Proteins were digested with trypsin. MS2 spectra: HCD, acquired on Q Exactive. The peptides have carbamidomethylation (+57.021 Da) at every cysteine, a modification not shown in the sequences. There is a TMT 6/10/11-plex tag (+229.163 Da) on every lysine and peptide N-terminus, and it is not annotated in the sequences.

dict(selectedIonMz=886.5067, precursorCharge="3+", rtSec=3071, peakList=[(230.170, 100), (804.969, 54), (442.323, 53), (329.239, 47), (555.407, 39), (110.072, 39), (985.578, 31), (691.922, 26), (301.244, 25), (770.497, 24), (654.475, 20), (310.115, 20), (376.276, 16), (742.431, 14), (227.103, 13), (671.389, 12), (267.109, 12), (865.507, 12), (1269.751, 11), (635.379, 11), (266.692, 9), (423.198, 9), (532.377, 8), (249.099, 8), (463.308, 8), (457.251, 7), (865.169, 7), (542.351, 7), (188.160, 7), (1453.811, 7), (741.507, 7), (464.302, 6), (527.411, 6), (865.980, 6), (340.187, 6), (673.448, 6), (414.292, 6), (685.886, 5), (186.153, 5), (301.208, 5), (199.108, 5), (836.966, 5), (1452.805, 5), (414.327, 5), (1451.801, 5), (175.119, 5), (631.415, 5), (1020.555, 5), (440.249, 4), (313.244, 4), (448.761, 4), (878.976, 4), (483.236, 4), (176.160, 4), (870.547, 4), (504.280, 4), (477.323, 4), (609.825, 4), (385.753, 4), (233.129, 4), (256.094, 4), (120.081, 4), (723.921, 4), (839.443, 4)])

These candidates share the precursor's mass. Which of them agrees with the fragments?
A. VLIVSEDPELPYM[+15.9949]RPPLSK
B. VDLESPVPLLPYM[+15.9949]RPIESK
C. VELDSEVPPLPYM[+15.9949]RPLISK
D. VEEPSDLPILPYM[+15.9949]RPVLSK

Which one? A, VLIVSEDPELPYM[+15.9949]RPPLSK.

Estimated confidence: firm
Ions assigned: cleaved tag (230.170), a1 (301.244), b1 (329.239), PEL internal (340.187), y1 (376.276), y5^2 (385.753), a2 (414.327), b2 (442.323), y2 (463.308), RPPL internal (464.302), a3 (527.411), b3 (555.407), b4 (654.475), y4 (673.448), y10-64^2 (691.922), y10^2 (723.921), b5 (741.507), y5 (770.497), y12-64^2 (804.969), y12^2 (836.966), precursor-64^3 (865.169), precursor-64^3+i (865.507), b6 (870.547), b7 (985.578), y9-64 (1269.751)